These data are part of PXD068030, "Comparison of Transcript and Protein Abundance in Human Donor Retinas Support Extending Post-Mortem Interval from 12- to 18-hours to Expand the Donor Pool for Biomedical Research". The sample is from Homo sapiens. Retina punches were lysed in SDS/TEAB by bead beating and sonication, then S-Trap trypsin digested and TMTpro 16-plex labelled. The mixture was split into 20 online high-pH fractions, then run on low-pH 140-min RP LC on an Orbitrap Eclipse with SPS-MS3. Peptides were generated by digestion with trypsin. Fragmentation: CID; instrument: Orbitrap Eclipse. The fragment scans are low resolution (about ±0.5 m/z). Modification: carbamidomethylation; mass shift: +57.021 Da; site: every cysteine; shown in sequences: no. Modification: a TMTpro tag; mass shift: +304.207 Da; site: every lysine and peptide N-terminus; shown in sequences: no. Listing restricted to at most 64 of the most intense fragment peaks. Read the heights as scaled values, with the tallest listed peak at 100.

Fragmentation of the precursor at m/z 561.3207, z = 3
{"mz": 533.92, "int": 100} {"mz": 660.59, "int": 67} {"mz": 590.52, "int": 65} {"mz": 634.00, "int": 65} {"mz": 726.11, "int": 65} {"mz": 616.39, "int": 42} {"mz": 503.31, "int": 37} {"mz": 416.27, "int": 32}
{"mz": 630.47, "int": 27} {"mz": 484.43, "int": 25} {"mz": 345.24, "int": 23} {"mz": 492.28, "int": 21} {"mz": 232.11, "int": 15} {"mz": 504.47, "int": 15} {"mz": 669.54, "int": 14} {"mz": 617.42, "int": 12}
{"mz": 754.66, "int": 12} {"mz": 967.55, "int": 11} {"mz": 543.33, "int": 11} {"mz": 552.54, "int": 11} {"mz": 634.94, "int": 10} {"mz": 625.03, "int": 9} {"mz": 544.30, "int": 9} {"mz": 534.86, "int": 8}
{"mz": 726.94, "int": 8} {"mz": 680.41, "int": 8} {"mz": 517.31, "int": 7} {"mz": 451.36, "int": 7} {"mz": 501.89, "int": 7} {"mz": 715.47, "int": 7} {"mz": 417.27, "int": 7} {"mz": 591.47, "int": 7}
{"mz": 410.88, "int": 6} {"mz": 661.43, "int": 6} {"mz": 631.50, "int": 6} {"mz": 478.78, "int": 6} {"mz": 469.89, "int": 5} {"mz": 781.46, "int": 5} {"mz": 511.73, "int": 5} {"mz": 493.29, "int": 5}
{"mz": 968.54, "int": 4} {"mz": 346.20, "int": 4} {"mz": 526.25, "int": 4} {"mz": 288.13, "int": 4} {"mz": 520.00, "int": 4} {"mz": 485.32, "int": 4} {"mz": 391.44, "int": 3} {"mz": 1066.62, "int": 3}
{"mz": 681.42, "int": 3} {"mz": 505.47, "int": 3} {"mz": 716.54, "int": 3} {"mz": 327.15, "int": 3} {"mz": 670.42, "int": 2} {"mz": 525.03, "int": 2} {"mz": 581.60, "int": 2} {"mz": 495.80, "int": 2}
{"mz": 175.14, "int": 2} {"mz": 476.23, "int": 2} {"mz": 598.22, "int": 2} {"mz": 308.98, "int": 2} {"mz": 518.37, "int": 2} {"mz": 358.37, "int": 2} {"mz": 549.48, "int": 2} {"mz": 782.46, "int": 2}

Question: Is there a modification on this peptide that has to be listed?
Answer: Modifications to report: none.

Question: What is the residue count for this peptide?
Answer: 13 residues long.

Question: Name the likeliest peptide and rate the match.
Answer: DFITGEVISALGR (0.99)

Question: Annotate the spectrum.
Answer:
y1 175.14
y2 232.11
y3 345.24
y7²⁺ 358.37
y4 416.27
y4 iso1 417.27
y9²⁺ 451.36
b6²⁺ 484.43
y10²⁺ 501.89
y5 503.31
y5 iso1 504.47
b7²⁺ 533.92
b8²⁺ 590.52
y6 616.39
y6 iso1 617.42
b9-H2O²⁺ 625.03
b9²⁺ 634.00
b10-H2O²⁺ 660.59
b10²⁺ 669.54
b3 680.41
b3 iso1 681.42
y7 715.47
y7 iso1 716.54
b11²⁺ 726.11
b12²⁺ 754.66
b4 781.46
b4 iso1 782.46
b6 967.55
b6 iso1 968.54
b7 1066.62